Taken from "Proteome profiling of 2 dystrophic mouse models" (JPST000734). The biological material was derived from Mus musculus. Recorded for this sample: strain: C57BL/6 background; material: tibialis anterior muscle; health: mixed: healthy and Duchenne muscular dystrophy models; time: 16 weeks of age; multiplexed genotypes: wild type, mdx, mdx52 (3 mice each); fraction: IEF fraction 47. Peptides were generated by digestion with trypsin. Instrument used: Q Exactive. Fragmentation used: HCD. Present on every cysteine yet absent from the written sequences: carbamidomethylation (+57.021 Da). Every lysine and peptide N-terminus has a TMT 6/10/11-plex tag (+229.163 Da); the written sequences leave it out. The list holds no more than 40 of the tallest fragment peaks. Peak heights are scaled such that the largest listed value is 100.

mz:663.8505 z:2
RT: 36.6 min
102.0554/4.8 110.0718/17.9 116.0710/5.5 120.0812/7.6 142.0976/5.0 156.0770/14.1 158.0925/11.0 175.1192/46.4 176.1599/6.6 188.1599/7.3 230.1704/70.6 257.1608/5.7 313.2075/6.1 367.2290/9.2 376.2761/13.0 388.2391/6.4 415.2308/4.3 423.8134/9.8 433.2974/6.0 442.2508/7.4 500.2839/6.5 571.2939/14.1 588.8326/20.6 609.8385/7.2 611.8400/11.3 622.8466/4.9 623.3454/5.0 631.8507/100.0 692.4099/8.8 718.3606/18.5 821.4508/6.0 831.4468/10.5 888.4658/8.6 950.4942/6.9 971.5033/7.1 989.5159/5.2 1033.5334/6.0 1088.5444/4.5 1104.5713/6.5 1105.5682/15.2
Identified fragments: 175.1192 y1 +R | 692.4099 y6 | 821.4508 y7 +E | 950.4942 y8 +E | 158.0925 y1-NH3 | 257.1608 y2-NH3 | 415.2308 y4-NH3 | 442.2508 b2-CH4SO | 571.2939 b3-CH4SO | 718.3606 b4-CH4SO | 831.4468 b5-CH4SO | 888.4658 b6-CH4SO | 989.5159 b7-CH4SO | 631.8507 prec-CH4SO++ | 102.0554 Imm-E | 120.0812 Imm-F | 230.1704 tag ion
Interpretation: M(ox)EEFIGTVR, confident, 99%
Mods: oxidation on M1
Elemental formula: C55[13C]4H96N13[15N]O18S
Theoretical neutral mass: 1325.6852 Da
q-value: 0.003